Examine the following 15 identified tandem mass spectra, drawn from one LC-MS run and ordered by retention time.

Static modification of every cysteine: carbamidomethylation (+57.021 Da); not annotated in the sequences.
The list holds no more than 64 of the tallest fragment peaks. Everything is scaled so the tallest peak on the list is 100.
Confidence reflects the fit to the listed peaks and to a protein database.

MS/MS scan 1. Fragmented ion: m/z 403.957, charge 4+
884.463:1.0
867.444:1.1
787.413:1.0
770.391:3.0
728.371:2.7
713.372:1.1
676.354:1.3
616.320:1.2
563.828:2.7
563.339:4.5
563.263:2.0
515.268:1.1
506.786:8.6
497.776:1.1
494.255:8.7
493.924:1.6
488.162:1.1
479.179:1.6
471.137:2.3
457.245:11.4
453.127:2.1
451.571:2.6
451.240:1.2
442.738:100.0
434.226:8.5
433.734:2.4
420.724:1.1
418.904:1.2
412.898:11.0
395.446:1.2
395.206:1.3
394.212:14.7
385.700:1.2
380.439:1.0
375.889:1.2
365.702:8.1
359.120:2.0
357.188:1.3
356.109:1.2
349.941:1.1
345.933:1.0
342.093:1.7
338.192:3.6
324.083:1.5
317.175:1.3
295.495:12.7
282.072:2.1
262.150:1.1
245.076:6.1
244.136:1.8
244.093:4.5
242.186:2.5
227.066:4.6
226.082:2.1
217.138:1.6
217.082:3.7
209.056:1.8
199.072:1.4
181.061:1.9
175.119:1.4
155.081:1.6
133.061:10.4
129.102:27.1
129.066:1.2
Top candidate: DQDELKPGPTNRSR (99%)
Assignments: 442.738 y8^2+ | 394.212 y7^2+ | 295.495 y8^3+ | 457.245 y12^3+ | 506.786 y9^2+ | 434.226 y8-NH3^2+ | 365.702 y6^2+ | 245.076 internal DE | 227.066 b2-NH3 | 244.093 b2 | 217.082 internal DE-CO | 338.192 y9^3+ | 770.391 y7-NH3 | 242.186 internal LK | 433.734 y8-H2O^2+ | 471.137 b4-NH3 | 226.082 b2-H2O | 359.120 b3 | 244.136 y6^3+ | 342.093 b3-NH3 | 155.081 internal PG | 175.119 y1 | 357.188 y6-NH3^2+ | 676.354 y12-H2O^2+ | 317.175 y5^2+ | 418.904 y11^3+ | 616.320 y5-NH3 | 375.889 y10^3+ | 385.700 y7-NH3^2+ | 867.444 y8-NH3 | 497.776 y9-H2O^2+ | 515.268 y4-NH3 | 262.150 y2 | 488.162 b4 | 713.372 y6-NH3 | 787.413 y7 | 884.463 y8

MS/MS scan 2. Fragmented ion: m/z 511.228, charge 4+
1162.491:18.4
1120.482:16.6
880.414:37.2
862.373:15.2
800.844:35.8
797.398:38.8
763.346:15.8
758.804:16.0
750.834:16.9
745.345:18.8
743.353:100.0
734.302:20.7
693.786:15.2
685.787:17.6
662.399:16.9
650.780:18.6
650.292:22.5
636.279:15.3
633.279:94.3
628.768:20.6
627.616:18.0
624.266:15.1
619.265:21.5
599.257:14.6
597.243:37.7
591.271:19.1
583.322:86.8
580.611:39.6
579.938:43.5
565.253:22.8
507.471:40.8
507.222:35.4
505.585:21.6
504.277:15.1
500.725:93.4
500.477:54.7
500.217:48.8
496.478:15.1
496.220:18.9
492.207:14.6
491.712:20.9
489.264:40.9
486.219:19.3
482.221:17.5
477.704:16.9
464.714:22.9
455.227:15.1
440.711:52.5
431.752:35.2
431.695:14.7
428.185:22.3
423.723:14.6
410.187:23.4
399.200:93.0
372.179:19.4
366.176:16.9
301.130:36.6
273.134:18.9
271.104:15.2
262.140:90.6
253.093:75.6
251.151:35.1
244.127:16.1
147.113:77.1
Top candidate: [+43.0058]-TCHRTYHYHCALHDK (99%)
Assignments: 743.353 y6 | 633.279 y14^3+ | 399.200 y3 | 262.140 y2 | 583.322 y5 | 147.113 y1 | 253.093 internal HD | 440.711 y7^2+ | 500.217 b7^2+ | 579.938 y13^3+ | 880.414 y7 | 301.130 internal YH | 251.151 internal LH | 372.179 y6^2+ | 273.134 internal YH-CO | 1162.491 b8 | 482.221 y11^3+ | 366.176 internal LHD | 244.127 y2-H2O | 862.373 b6

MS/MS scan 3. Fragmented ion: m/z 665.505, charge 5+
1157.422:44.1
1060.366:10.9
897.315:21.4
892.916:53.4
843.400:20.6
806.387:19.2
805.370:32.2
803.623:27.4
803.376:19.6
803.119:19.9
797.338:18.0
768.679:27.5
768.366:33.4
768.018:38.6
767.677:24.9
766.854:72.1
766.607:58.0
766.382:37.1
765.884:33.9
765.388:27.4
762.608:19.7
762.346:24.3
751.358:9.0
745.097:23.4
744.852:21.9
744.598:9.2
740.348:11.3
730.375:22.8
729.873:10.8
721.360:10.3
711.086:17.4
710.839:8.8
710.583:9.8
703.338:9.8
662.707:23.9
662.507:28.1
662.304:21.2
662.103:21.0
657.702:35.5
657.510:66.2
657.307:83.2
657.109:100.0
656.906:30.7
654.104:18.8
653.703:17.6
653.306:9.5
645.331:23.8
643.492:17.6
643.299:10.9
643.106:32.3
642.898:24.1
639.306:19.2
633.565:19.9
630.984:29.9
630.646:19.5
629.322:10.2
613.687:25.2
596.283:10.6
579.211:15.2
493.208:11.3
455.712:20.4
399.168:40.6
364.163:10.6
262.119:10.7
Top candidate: [+43.0058]-AFSHSSHLIGHQRIHTGEKPYECDECGK (90%)
Assignments: 1157.422 y9 | 399.168 b7^2+ | 805.370 y20^3+ | 662.507 p-NH3^5+ iso2 | 767.677 y19^3+ | 662.707 p-NH3^5+ iso3 | 897.315 y7 | 662.304 p-NH3^5+ iso1 | 662.103 p-NH3^5+ | 455.712 b8^2+ | 797.338 b7 | 579.211 y9^2+ | 493.208 y4 | 1060.366 y8 | 262.119 b2 | 364.163 y3

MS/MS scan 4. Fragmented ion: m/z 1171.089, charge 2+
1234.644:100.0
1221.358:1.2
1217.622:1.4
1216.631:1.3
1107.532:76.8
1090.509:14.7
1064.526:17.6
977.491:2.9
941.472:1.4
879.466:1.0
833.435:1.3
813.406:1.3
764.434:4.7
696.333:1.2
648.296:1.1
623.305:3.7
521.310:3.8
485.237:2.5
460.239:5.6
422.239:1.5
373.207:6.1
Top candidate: [+42.0106]-TENDHINLKVAGQDGSVVQFK (90%)
Assignments: 1234.644 y12 | 1107.532 b9 | 1064.526 y10 | 1090.509 b9-NH3 | 764.434 y7 | 521.310 y4 | 422.239 y3 | 1217.622 y12-NH3 | 1216.631 y12-H2O | 879.466 y8

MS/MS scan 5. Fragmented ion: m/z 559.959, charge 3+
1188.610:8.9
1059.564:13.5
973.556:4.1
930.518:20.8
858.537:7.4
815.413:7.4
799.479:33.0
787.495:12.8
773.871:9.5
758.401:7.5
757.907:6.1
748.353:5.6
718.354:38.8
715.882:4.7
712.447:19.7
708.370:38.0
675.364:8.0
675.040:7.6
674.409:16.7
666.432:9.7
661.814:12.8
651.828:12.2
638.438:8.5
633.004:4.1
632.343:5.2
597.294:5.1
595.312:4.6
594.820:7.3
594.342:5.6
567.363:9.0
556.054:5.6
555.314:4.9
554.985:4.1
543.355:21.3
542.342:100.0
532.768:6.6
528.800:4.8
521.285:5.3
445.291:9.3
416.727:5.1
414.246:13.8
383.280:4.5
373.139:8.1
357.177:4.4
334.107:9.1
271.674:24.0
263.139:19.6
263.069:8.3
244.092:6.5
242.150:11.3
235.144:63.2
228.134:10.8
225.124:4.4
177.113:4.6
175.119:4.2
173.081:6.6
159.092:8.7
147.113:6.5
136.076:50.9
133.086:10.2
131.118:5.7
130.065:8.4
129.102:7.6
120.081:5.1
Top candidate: YVLNEEMSGLPAARK (99%)
Assignments: 542.342 y5 | 235.144 a2 | 136.076 imm. Y | 708.370 y13^2+ | 799.479 y8 | 271.674 y5^2+ | 930.518 y9 | 712.447 y7 | 263.139 b2 | 1059.564 y10 | 651.828 y12^2+ | 228.134 internal LN | 445.291 y4 | 1188.610 y11 | 373.139 internal NEE | 129.102 y1-H2O | 244.092 internal NE | 147.113 y1 | 757.907 y14^2+ | 748.353 b6 | 521.285 y10-H2O^2+ | 357.177 internal LNE

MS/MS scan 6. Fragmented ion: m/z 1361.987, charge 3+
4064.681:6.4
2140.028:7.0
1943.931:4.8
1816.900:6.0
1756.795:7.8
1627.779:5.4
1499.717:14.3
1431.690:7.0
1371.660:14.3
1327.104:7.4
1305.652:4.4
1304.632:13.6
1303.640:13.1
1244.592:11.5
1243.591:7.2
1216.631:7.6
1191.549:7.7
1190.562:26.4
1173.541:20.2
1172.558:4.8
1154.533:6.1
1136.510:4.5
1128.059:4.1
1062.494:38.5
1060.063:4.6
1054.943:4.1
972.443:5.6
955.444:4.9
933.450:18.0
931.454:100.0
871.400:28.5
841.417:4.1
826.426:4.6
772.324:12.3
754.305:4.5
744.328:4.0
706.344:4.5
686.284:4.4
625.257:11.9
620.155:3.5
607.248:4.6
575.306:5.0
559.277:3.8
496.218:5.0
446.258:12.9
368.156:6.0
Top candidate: TQHEEFVTSLAQQQQQQQQQQQQLQMPQMEAEVK as its M+1 isotope (85%)
Assignments: 931.454 y8 | 1062.494 y9 | 871.400 b7 | 1190.562 y10 | 1173.541 y10-NH3 | 933.450 b16-H2O^2+ | 1499.717 b13 | 1371.660 b12 | 1304.632 y11 iso1 | 1303.640 y11 | 446.258 y4 | 772.324 b6 | 625.257 b5 | 1244.592 b11 iso1 | 1243.591 b11 | 2140.028 b18 | 1431.690 y12 | 1154.533 b10-H2O | 972.443 b8 | 1627.779 b14 | 575.306 y5 | 496.218 b4 | 1943.931 y16 | 1172.558 b10 | 607.248 b5-H2O | 706.344 y6 | 754.305 b6-H2O | 686.284 internal PQMEAE | 744.328 a6

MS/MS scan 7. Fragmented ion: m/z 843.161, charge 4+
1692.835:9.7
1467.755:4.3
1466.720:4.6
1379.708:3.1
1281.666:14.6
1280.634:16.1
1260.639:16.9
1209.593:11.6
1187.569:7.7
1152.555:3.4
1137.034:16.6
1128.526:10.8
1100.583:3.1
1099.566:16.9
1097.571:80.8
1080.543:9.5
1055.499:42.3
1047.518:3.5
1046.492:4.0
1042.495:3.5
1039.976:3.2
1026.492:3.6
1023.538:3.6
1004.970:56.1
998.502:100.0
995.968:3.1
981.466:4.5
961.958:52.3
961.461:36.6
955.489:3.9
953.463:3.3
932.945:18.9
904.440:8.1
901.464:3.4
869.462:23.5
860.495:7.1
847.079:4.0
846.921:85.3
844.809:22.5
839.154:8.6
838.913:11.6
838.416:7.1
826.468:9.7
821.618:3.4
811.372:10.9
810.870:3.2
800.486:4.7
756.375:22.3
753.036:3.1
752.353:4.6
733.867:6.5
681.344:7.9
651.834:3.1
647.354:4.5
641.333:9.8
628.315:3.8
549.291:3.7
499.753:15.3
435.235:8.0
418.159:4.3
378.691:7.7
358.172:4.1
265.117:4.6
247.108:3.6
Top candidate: [+43.0058]-SNINRQLEVYTSGGDPESVAGEYGRHSLYK (99%)
Assignments: 998.502 b8 | 846.921 y15^2+ | 1097.571 b9 | 1004.970 y19^2+ | 961.958 y18^2+ iso1 | 1055.499 y20^2+ | 961.461 y18^2+ | 869.462 b7 | 756.375 b6 | 932.945 y17^2+ | 1260.639 b10 | 1137.034 y21^2+ | 1280.634 y11 | 499.753 b8^2+ | 838.913 p-NH3^4+ | 1209.593 y10 | 1128.526 y21-NH3^2+ | 1692.835 y15 | 1080.543 y29^3+ | 904.440 y16^2+ | 435.235 b7^2+ | 681.344 b11^2+ | 378.691 b6^2+ | 838.416 y15-NH3^2+ | 733.867 y13^2+ | 265.117 internal YT | 1466.720 y13 | 981.466 b8-NH3 | 647.354 y5 | 358.172 b3 | 1046.492 y20-H2O^2+ | 628.315 b5 | 549.291 b9^2+ | 247.108 internal YT-H2O | 1023.538 y8 | 1042.495 y28^3+ | 1379.708 y12 | 995.968 b18^2+

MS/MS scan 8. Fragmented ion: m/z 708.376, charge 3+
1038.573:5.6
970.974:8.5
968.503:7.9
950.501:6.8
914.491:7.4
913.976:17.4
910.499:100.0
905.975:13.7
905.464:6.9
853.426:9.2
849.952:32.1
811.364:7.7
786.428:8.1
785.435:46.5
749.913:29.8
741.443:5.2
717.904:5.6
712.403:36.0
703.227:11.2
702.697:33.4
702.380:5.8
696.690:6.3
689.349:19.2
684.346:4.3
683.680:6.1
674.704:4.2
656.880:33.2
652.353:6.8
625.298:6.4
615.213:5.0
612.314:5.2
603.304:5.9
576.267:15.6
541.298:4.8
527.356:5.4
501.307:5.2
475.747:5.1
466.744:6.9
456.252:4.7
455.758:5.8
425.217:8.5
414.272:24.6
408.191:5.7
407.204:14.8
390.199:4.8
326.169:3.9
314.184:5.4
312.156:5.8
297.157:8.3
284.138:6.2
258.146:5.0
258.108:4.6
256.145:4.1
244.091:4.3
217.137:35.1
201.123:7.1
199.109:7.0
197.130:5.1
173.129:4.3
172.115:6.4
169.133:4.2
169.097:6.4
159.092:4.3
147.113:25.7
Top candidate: [-17.0265]-QGKQEAADAALRVLIGENEK (90%)
Assignments: 785.435 y15^2+ | 702.697 p-NH3^3+ | 656.880 y12^2+ | 849.952 y16^2+ | 749.913 y14^2+ | 147.113 y1 | 689.349 y6 | 913.976 y17^2+ | 576.267 y5 | 407.204 b4-H2O | 425.217 b4 | 297.157 b3 | 811.364 b8 | 905.464 y17-NH3^2+ | 652.353 b13-H2O^2+ | 625.298 b6 | 603.304 b12-NH3^2+ | 702.380 p-H2O^3+ | 408.191 b4-NH3 | 314.184 internal GKQ | 258.146 y2-H2O | 390.199 y3 | 258.108 internal QE | 244.091 internal EN

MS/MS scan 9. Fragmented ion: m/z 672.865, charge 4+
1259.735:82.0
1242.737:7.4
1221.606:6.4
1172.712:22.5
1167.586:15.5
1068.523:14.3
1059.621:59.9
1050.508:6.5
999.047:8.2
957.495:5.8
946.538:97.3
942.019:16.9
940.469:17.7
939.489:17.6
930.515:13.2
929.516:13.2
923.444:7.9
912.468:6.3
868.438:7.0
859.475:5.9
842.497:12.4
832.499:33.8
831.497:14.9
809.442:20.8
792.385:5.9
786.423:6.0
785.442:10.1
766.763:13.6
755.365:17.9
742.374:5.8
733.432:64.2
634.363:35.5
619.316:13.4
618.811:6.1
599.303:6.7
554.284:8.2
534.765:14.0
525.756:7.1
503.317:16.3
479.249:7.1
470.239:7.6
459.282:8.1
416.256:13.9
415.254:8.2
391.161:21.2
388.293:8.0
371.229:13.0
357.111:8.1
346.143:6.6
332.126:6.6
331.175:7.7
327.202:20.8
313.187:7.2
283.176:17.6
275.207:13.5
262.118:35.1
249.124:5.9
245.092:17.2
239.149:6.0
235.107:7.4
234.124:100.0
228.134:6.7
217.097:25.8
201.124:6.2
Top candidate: NFEALNARGGGNQVSLLNVVMDLKK as its M+1 isotope (85%)
Assignments: 234.124 a2 | 946.538 y8 | 1259.735 y11 | 733.432 y6 | 1059.621 y9 | 634.363 y5 | 262.118 b2 | 832.499 y7 | 1172.712 y10 | 391.161 b3 | 809.442 y23^3+ | 327.202 internal LNV | 245.092 b2-NH3 | 503.317 y4 | 275.207 y2 | 930.515 y8-NH3 iso1 | 929.516 y8-NH3 | 388.293 y3 | 313.187 internal NVV | 228.134 internal LN | 346.143 internal VMD | 201.124 internal SL

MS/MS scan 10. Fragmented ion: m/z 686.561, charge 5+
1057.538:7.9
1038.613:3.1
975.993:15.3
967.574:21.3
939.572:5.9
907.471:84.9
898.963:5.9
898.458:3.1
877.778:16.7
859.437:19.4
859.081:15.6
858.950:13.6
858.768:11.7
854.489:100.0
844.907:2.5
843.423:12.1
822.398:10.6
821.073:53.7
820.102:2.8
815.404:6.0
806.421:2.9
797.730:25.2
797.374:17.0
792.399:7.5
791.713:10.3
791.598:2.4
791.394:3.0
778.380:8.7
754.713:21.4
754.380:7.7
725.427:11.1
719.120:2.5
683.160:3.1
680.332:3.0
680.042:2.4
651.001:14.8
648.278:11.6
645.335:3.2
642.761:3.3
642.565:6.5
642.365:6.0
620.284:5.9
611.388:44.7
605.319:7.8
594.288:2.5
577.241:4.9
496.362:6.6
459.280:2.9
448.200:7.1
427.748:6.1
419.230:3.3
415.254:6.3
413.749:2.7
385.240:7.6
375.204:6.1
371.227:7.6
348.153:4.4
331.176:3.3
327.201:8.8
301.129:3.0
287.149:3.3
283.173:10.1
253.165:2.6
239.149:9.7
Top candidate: LRLIDWGLAEFYHPGQEYNVRVASRYFK as its M+1 isotope (90%)
Assignments: 854.489 b7 | 907.471 y15^2+ | 821.073 y20^3+ | 611.388 b5 | 754.713 y18^3+ iso1 | 967.574 b8 | 877.778 y22^3+ | 975.993 y16^2+ | 651.001 y16^3+ | 858.950 y14^2+ | 858.768 y21^3+ | 1057.538 y17^2+ | 605.319 y15^3+ | 754.380 y18^3+ | 448.200 internal FYH | 496.362 b4 | 427.748 b7^2+ | 898.963 y15-NH3^2+ | 939.572 a8 | 577.241 internal EFYH | 348.153 internal AEF | 1038.613 b9 | 898.458 y15-H2O^2+ | 301.129 internal YH | 253.165 b2-NH3

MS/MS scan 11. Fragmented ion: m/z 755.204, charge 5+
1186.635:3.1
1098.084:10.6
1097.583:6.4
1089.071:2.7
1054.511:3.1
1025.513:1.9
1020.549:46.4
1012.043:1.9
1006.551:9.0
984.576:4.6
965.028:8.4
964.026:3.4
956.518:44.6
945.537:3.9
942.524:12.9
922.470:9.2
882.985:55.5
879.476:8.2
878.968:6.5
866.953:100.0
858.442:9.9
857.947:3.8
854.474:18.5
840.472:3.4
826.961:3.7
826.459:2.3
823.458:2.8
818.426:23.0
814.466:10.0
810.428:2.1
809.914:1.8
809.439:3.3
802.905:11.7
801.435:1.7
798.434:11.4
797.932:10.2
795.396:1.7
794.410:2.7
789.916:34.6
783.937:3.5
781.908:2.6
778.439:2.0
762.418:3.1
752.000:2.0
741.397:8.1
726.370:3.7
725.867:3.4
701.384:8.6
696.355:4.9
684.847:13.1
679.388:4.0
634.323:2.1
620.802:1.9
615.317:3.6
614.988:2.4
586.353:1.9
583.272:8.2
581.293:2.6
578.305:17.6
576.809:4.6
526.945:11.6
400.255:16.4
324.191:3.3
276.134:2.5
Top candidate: [+42.0106]-AGLSDLELRRELQALGFQPGPITDTTRDVYRNK (90%)
Assignments: 866.953 y15^2+ | 882.985 b16^2+ | 1020.549 b18^2+ | 956.518 b17^2+ | 789.916 y13^2+ | 818.426 y14^2+ | 854.474 b15^2+ | 578.305 y15^3+ | 684.847 y11^2+ | 526.945 y13^3+ | 798.434 b14^2+ iso1 | 1098.084 b20^2+ iso1 | 797.932 b14^2+ | 858.442 y15-NH3^2+ | 922.470 y16-NH3^2+ | 741.397 y12^2+ | 1097.583 b20^2+ | 576.809 y9^2+ | 679.388 y5 | 857.947 y15-H2O^2+ | 762.418 b13^2+ | 1089.071 b20-NH3^2+ | 794.410 y6 | 581.293 b6-H2O | 276.134 internal FQ | 634.323 y10^2+ | 1012.043 b18-NH3^2+ | 809.914 y14-NH3^2+

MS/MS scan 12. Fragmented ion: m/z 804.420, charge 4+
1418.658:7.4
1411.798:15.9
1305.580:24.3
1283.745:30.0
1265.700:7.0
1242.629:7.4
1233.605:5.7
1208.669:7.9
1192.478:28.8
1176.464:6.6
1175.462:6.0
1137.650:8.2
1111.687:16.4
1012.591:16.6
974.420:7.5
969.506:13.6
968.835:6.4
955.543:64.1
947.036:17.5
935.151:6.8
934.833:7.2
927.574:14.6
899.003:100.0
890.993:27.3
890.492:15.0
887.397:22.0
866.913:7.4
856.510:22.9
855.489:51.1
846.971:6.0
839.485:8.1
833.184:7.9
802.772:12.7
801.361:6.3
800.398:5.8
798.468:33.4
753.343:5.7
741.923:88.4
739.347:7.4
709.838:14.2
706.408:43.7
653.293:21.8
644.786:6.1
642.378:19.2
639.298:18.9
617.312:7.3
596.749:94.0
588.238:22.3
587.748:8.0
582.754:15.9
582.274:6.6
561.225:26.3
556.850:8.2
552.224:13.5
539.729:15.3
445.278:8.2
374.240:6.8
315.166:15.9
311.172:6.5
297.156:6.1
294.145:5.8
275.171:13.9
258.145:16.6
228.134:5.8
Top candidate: NPVCREMSM[+15.9949]ALLSNLAQGDALAARAIAVQK (98%)
Assignments: 899.003 y18^2+ | 596.749 b10^2+ | 741.923 y15^2+ | 955.543 y19^2+ | 855.489 y17^2+ | 706.408 y14^2+ | 798.468 y16^2+ | 1283.745 y13 | 1192.478 b10 | 890.993 y18-NH3^2+ iso1 | 561.225 b9^2+ | 1305.580 b11 | 588.238 b10-NH3^2+ | 887.397 b7 | 653.293 b11^2+ | 642.378 y13^2+ | 947.036 y19-NH3^2+ | 258.145 y2-NH3 | 1111.687 y11 | 315.166 internal LSN | 1411.798 y14 | 890.492 y18-NH3^2+ | 927.574 y9 | 709.838 b12^2+ | 275.171 y2 | 552.224 b9-H2O^2+ | 445.278 y4 | 587.748 b10-H2O^2+ | 974.420 b8 | 1418.658 b12 | 866.913 b15^2+ | 374.240 y3 | 1176.464 b10-NH3 iso1 | 311.172 b3 | 968.835 y27^3+ | 801.361 b14-H2O^2+ | 644.786 b11-NH3^2+ | 297.156 internal LSN-H2O | 846.971 y17-NH3^2+ | 1175.462 b10-NH3 | 294.145 b3-NH3 | 228.134 internal NL | 753.343 b13^2+

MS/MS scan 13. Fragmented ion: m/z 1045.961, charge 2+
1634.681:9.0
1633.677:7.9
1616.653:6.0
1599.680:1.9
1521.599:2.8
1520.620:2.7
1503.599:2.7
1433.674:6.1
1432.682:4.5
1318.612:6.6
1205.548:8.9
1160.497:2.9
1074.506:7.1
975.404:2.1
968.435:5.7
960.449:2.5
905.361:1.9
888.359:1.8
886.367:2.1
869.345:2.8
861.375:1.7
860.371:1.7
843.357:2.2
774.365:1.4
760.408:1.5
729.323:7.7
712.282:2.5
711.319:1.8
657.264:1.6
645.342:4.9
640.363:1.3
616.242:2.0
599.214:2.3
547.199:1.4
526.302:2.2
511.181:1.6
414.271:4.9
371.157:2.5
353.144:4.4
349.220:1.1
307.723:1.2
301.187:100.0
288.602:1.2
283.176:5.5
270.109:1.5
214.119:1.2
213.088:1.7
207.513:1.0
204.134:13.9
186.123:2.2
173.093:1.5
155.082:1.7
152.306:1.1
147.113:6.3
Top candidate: [+43.0058]-NPDGTMNLMNWECAIPGK (99%)
Assignments: 301.187 y3 | 204.134 y2 | 1205.548 y10 | 1074.506 y9 | 1318.612 y11 | 147.113 y1 | 1433.674 y12 iso1 | 283.176 y3-H2O | 414.271 y4 | 645.342 y6 | 1432.682 y12 | 869.345 b8-NH3 | 371.157 internal PDGT | 960.449 y8 | 186.123 y2-H2O | 886.367 b8 | 616.242 internal PDGTMN | 155.082 internal PG | 213.088 internal PD | 511.181 b5-NH3 | 270.109 internal PDG | 547.199 internal WECA

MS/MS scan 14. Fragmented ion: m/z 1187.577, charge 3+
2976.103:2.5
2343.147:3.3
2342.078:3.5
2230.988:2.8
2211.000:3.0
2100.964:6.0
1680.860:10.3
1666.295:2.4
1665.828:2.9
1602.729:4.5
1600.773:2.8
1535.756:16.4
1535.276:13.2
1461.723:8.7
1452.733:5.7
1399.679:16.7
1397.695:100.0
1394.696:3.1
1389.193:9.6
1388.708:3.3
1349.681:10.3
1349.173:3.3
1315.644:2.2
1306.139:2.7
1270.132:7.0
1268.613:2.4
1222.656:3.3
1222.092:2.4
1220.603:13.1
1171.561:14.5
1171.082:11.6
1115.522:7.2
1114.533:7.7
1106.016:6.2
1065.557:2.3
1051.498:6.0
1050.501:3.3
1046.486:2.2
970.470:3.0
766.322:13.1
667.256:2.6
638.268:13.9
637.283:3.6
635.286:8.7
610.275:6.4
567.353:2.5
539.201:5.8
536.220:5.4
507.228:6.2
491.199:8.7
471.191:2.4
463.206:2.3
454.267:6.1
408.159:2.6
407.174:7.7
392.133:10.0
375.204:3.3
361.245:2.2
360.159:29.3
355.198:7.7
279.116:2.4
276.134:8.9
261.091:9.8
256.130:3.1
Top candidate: VMEMFQPSAVVLQCGSDSLSGDRLGCFNLTIK as its M+1 isotope (90%)
Assignments: 1397.695 y26^2+ | 360.159 b3 | 638.268 b5 | 1535.276 y28^2+ | 766.322 b6 | 1220.603 y22^2+ | 1171.082 y21^2+ | 1349.681 y25^2+ iso1 | 1680.860 y15 | 392.133 internal MEM | 261.091 internal ME | 1389.193 y26-NH3^2+ | 276.134 internal FQ | 1461.723 y27^2+ | 491.199 b4 | 407.174 internal MFQ | 1114.533 y20^2+ | 355.198 internal PSAV | 1270.132 y23^2+ | 610.275 a5 | 1106.016 y20-NH3^2+ | 454.267 internal PSAVV | 539.201 internal MEMF | 1452.733 y27-H2O^2+ | 536.220 internal EMFQ | 1602.729 b14-H2O | 1349.173 y25^2+ | 1050.501 y19^2+ | 375.204 internal FNL | 1388.708 y26-H2O^2+ | 256.130 internal PSA | 970.470 y18^2+ | 2211.000 y20-NH3 | 1600.773 y29^2+ | 408.159 internal EMF | 567.353 internal PSAVVL | 279.116 internal MF | 463.206 a4 | 1065.557 y9 | 361.245 y3 | 1315.644 b12-NH3

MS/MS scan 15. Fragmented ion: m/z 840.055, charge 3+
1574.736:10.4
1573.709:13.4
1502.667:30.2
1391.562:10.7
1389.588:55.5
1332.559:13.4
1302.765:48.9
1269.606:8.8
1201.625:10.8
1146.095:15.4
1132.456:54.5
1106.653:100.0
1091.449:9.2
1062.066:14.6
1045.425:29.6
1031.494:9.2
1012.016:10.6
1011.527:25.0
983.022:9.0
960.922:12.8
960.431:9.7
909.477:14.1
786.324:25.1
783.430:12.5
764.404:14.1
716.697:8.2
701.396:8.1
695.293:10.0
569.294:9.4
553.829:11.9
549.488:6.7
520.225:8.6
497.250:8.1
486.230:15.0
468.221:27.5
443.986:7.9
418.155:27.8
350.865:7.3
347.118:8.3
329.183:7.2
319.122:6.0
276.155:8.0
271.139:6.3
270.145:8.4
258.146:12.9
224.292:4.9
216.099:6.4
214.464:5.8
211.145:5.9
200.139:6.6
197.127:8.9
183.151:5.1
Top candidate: [+43.0058]-NLNTLCWAIGSISGAMHEEDEK (90%)
Assignments: 1389.588 y13 | 1132.456 y10 | 1502.667 y14 | 1045.425 y9 | 418.155 internal CWA | 468.221 b4-H2O | 786.324 y6 | 486.230 b4 | 1332.559 y12 | 1573.709 y15 | 258.146 y2-H2O | 695.293 y13^2+ | 520.225 y4 | 276.155 y2 | 329.183 internal LNT | 216.099 internal SGA | 271.139 b2

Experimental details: The sample was taken from Homo sapiens. Sample details: strain: U2OS; treatment: hydroxyurea; time: 2 h; extract: His10-SUMO-2 conjugate purification (denaturing). The peptides come from proteins digested with trypsin. Frag. method: HCD.